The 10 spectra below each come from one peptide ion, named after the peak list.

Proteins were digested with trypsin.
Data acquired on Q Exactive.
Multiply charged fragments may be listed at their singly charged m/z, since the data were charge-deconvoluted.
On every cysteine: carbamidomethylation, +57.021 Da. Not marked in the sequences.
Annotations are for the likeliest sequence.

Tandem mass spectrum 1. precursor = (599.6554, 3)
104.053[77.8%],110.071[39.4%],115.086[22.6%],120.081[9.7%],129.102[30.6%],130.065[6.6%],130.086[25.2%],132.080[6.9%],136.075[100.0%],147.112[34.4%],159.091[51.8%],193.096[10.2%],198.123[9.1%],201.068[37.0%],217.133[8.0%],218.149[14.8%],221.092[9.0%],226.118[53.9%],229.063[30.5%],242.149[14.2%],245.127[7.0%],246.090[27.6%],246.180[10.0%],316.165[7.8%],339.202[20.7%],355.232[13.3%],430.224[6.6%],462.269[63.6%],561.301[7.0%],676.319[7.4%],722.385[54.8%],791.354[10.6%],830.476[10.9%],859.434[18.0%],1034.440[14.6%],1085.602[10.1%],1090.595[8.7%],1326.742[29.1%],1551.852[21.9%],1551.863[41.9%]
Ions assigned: 136.075 -> imm. Y; 104.053 -> imm. M; 462.269 -> y4; 722.385 -> y6; 226.118 -> internal PQ; 1551.863 -> y13; 110.071 -> imm. H; 147.112 -> y1; 129.102 -> y1-18; 229.063 -> b2-17; 1326.742 -> y11; 246.090 -> b2; 130.086 -> y1-17; 339.202 -> internal PQL; 859.434 -> y7; 218.149 -> y2; 242.149 -> internal QL; 355.232 -> internal LQL; 1085.602 -> y9; 120.081 -> imm. F; 198.123 -> internal PQ-28; 217.133 -> internal PF-28; 316.165 -> internal PFA; 245.127 -> internal PF; 430.224 -> y7^2
Likeliest peptide: MNPQLQLLHPYPFAK - high, 99%

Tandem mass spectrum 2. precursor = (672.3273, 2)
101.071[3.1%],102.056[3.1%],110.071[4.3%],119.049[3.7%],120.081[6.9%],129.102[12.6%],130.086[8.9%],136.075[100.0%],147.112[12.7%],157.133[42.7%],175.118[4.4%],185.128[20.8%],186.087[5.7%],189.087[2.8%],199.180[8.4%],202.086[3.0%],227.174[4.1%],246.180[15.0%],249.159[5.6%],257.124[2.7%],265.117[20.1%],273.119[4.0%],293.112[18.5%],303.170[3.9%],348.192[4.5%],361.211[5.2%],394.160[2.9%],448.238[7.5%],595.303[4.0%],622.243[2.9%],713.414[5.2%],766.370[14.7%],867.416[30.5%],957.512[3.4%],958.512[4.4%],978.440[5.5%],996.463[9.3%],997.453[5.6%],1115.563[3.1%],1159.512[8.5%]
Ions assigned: 136.075 -> imm. Y; 157.133 -> a2; 867.416 -> y8; 185.128 -> b2; 265.117 -> internal YE-28; 293.112 -> internal YE; 246.180 -> y2; 766.370 -> y7; 147.112 -> y1; 129.102 -> y1-18; 996.463 -> y9; 130.086 -> y1-17; 1159.512 -> y10; 448.238 -> y4; 120.081 -> imm. F; 978.440 -> y9-18; 361.211 -> y3; 348.192 -> b3; 595.303 -> y5; 273.119 -> internal TGN; 102.056 -> imm. E; 394.160 -> internal YET
Likeliest peptide: ALYETGNFSDVK - high, 99%

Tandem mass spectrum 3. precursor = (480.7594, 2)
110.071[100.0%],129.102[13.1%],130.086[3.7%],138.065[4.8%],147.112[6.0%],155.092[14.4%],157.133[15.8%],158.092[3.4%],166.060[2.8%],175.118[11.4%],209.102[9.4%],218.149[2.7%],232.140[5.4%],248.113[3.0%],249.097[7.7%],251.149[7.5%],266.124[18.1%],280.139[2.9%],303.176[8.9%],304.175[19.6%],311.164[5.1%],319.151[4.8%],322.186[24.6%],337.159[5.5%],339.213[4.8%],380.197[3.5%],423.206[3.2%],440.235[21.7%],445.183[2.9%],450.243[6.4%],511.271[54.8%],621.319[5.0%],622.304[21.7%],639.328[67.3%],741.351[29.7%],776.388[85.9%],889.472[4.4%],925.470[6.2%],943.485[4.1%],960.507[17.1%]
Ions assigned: 110.071 -> imm. H; 776.388 -> y7; 639.328 -> y6; 511.271 -> y5; 322.186 -> b3; 440.235 -> y4; 622.304 -> y6-17; 304.175 -> b3-18; 266.124 -> internal HQ; 960.507 -> prec; 157.133 -> a2; 175.118 -> y1; 209.102 -> internal AH; 303.176 -> y3; 251.149 -> internal LH; 450.243 -> b4; 337.159 -> internal HQA; 232.140 -> y2; 889.472 -> y8; 158.092 -> y1-17; 423.206 -> y4-17; 280.139 -> internal AHA
Likeliest peptide: ALHQAHAGR - high, 99%

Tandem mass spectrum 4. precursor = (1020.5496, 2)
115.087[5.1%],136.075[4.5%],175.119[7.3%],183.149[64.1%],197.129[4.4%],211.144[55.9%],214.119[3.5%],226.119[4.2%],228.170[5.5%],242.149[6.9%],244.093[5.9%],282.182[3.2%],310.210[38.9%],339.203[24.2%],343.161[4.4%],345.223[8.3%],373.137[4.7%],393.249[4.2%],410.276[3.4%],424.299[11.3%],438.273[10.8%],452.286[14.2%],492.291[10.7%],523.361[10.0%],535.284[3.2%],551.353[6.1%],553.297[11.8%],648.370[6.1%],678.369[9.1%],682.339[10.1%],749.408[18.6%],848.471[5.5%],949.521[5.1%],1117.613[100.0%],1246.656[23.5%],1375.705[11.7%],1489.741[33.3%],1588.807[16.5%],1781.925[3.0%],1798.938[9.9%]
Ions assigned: 1117.613 -> y10; 183.149 -> internal LP-28; 211.144 -> internal LP; 310.210 -> internal PIV; 1489.741 -> y13; 339.203 -> b4; 1246.656 -> y11; 749.408 -> y6; 1588.807 -> y14; 452.286 -> b5; 553.297 -> internal PIVNE; 1375.705 -> y12; 492.291 -> y4; 682.339 -> internal PIVNEE; 523.361 -> a6; 1798.938 -> y16; 678.369 -> y5; 345.223 -> y3; 175.119 -> y1; 242.149 -> b3; 648.370 -> b7-17; 551.353 -> b6; 244.093 -> internal NE; 848.471 -> y7; 949.521 -> y8; 373.137 -> internal NEE; 343.161 -> internal VNE; 214.119 -> internal VN; 1781.925 -> y16-17
Likeliest peptide: AGLPIVNEEPATVAWFGLR - high, 99%

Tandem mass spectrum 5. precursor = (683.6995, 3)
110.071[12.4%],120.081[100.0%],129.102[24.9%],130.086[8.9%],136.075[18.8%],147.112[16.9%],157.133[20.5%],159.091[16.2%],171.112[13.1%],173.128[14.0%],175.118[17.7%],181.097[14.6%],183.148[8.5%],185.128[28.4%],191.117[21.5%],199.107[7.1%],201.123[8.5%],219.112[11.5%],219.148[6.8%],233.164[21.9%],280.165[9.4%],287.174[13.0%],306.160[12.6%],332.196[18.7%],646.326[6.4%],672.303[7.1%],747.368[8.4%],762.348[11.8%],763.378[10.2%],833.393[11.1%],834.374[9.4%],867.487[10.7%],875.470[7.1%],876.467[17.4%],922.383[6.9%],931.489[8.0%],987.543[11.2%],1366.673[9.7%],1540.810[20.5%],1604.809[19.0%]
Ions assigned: 120.081 -> imm. F; 185.128 -> b2; 129.102 -> y1-18; 1540.810 -> y15-64; 157.133 -> a2; 1604.809 -> y15; 332.196 -> b3; 147.112 -> y1; 867.487 -> y8-64; 130.086 -> y1-17; 931.489 -> y8; 672.303 -> internal PM(ox)AENL
Likeliest peptide: IAFIGLGNM(ox)GKPM(ox)AENLIK - fairly high, 90%

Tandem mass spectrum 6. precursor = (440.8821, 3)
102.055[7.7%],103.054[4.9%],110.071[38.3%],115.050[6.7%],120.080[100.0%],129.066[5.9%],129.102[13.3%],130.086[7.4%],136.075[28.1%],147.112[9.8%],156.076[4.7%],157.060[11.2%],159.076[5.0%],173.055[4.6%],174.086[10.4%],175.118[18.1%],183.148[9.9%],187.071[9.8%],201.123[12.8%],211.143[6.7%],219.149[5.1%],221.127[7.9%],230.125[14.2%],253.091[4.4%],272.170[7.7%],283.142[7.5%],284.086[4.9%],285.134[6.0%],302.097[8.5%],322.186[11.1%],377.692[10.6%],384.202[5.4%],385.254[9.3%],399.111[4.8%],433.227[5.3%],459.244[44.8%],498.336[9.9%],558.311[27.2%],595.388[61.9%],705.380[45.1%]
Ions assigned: 120.080 -> imm. F; 705.380 -> y5; 459.244 -> y3; 110.071 -> imm. H; 558.311 -> y4; 175.118 -> y1; 230.125 -> y3^2; 322.186 -> y2; 174.086 -> a2; 187.071 -> internal GE; 302.097 -> internal GED; 102.055 -> imm. E; 285.134 -> internal HF; 384.202 -> internal FVH; 159.076 -> internal GE-28; 284.086 -> internal GED-18
Likeliest peptide: NSGEDIFVHFR - high, 99%

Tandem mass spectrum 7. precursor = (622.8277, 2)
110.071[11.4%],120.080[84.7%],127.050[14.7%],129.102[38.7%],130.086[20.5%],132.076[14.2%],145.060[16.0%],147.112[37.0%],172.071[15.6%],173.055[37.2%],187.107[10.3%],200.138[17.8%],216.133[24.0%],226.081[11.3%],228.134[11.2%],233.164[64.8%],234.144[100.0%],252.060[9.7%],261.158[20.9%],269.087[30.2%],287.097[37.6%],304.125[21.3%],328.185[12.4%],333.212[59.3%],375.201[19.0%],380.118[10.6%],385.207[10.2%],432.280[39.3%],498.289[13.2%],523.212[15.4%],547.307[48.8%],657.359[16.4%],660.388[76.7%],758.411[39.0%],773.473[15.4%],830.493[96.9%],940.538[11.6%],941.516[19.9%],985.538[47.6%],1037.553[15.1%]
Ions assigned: 234.144 -> y2; 830.493 -> y8; 660.388 -> y6; 333.212 -> y3; 547.307 -> y5; 432.280 -> y4; 129.102 -> y1-18; 287.097 -> b3; 173.055 -> b2; 147.112 -> y1; 269.087 -> b3-18; 216.133 -> y2-18; 130.086 -> y1-17; 145.060 -> a2; 172.071 -> internal GN; 773.473 -> y7; 328.185 -> internal LDV; 940.538 -> y9-18; 187.107 -> internal VS
Likeliest peptide: DGNQGLLDVVSK - high, 99%

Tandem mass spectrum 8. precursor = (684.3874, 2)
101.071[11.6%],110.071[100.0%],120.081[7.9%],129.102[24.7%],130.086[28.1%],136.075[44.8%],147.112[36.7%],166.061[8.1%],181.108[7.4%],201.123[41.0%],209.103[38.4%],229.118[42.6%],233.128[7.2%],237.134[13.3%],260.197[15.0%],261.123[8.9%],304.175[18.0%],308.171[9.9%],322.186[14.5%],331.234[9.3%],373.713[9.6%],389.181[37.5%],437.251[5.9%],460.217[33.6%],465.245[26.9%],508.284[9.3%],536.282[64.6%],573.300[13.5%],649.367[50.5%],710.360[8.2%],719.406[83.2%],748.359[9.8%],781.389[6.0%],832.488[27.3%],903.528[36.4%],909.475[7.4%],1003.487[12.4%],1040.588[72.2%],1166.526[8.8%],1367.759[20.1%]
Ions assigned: 110.071 -> imm. H; 719.406 -> y6; 1040.588 -> y9; 536.282 -> b5; 649.367 -> b6; 136.075 -> imm. Y; 229.118 -> b2; 201.123 -> a2; 209.103 -> internal HA; 389.181 -> internal PYQ; 147.112 -> y1; 903.528 -> y8; 460.217 -> internal PYQA; 130.086 -> y1-17; 832.488 -> y7; 465.245 -> b4; 129.102 -> y1-18; 1367.759 -> prec; 260.197 -> y2; 322.186 -> internal HAI; 573.300 -> internal PYQAI; 237.134 -> internal VH; 101.071 -> imm. Q; 308.171 -> internal VHA; 373.713 -> b7^2; 331.234 -> y3; 508.284 -> a5; 261.123 -> internal PY; 909.475 -> b8; 181.108 -> internal HA-28; 233.128 -> internal PY-28; 437.251 -> a4
Likeliest peptide: DLVHAIPYQAIK - high, 99%

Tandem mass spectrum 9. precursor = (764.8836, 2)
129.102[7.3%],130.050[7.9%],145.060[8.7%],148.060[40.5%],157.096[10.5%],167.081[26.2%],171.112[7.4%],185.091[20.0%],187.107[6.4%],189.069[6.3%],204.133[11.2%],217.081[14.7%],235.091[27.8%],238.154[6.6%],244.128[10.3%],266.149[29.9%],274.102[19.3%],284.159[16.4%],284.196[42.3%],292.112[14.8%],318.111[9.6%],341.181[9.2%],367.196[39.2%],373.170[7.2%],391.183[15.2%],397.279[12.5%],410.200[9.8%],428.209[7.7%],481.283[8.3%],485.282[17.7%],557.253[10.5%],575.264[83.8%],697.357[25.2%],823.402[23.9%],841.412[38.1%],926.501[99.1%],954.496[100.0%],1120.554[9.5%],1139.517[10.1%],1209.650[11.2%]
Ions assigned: 954.496 -> b9; 926.501 -> a9; 575.264 -> y6; 148.060 -> y1; 841.412 -> b8; 266.149 -> internal PSV-18; 235.091 -> y2; 167.081 -> internal PS-18; 697.357 -> b6; 823.402 -> b8-18; 185.091 -> internal PS; 274.102 -> y3-18; 485.282 -> b4; 284.159 -> internal PSV; 391.183 -> y4; 292.112 -> y3; 217.081 -> y2-18; 557.253 -> y6-18; 157.096 -> internal VG; 244.128 -> internal SVG; 341.181 -> internal PSVG; 145.060 -> internal GS; 130.050 -> y1-18; 428.209 -> internal PSVGS; 129.102 -> internal VG-28; 373.170 -> y4-18; 187.107 -> internal SV
Likeliest peptide: RTINPDGSIPSVGSE - high, 99%

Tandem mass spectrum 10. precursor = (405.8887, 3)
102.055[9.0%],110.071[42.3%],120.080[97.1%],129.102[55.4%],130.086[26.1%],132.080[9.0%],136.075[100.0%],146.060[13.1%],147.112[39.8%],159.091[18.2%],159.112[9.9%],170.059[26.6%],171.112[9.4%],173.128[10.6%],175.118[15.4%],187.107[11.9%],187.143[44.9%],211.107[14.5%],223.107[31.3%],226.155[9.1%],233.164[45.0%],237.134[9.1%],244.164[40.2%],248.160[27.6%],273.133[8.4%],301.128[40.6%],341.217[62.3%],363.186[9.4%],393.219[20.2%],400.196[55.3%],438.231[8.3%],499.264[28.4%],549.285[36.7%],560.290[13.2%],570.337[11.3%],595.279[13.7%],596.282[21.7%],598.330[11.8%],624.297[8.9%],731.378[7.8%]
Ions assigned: 136.075 -> imm. Y; 341.217 -> y3; 129.102 -> y1-18; 400.196 -> b3; 110.071 -> imm. H; 244.164 -> y2; 147.112 -> y1; 499.264 -> b4; 130.086 -> y1-17; 598.330 -> b5; 570.337 -> a5; 171.112 -> y3^2; 226.155 -> y2-18
Likeliest peptide: VYHVVYNPPK - high, 99%